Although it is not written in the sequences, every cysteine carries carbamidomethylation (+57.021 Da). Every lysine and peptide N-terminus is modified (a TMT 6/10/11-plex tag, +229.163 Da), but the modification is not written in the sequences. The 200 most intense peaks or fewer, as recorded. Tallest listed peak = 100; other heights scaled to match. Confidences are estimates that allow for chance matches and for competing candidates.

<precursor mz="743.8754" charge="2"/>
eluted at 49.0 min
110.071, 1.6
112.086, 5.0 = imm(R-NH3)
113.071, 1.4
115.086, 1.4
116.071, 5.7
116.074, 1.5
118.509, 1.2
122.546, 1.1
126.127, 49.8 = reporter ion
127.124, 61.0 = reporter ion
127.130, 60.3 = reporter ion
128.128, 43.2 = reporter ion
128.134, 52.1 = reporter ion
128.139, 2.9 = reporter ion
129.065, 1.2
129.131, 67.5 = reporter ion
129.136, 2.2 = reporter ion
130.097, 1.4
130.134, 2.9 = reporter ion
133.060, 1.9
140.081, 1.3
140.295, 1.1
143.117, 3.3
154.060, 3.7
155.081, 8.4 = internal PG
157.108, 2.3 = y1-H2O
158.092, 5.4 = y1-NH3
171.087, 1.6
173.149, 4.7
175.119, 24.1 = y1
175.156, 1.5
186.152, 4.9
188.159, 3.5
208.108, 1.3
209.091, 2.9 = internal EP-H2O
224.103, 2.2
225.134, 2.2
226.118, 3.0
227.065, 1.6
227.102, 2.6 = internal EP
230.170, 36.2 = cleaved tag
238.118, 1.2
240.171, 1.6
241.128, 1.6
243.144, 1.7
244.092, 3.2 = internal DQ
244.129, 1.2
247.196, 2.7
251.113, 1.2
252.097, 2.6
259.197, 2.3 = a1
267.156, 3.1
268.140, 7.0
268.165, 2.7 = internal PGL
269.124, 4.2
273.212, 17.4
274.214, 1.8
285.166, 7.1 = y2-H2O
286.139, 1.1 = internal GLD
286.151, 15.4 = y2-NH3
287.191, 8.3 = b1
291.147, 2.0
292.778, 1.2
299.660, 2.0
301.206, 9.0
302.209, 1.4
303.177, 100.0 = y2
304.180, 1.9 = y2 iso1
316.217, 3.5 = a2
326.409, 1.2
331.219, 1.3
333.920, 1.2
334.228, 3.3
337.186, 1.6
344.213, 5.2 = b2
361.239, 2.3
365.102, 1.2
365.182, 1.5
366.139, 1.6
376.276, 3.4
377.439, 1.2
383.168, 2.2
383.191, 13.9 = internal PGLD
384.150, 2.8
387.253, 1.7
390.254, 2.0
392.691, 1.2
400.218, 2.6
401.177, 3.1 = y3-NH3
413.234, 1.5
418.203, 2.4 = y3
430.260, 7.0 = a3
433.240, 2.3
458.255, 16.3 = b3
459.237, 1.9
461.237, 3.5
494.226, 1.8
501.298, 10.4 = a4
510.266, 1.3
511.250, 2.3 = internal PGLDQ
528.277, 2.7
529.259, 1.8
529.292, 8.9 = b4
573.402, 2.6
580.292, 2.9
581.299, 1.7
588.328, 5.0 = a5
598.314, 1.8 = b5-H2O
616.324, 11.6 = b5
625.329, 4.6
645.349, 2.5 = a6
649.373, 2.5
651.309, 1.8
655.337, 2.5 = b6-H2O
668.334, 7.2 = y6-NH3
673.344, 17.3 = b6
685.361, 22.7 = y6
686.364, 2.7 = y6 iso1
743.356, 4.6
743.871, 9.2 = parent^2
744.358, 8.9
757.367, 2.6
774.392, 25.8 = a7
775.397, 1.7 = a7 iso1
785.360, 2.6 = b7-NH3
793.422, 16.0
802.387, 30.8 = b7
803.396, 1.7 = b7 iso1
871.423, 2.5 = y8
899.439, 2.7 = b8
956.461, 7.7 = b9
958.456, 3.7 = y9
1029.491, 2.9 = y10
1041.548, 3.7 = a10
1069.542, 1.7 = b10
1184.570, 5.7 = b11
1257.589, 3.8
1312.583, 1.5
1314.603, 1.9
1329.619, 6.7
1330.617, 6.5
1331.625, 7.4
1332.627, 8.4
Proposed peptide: GGNASGEPGLDQR
Estimated confidence: very high
Precursor mass error: -0.8 ppm
Explained intensity: 77%
Bond coverage: 12 of 12
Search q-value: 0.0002
From protein: Lysine-specific demethylase 3B (KDM3B, Q7LBC6)
Residues whose order the peaks leave open: none

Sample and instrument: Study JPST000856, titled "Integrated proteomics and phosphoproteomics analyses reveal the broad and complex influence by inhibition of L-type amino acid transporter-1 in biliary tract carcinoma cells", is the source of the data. This one is from Homo sapiens. Recorded for this sample: strain: KKU-055; material: biliary tract cancer cells; extract: whole proteome. The peptides result from digestion with trypsin. Measured on Q Exactive.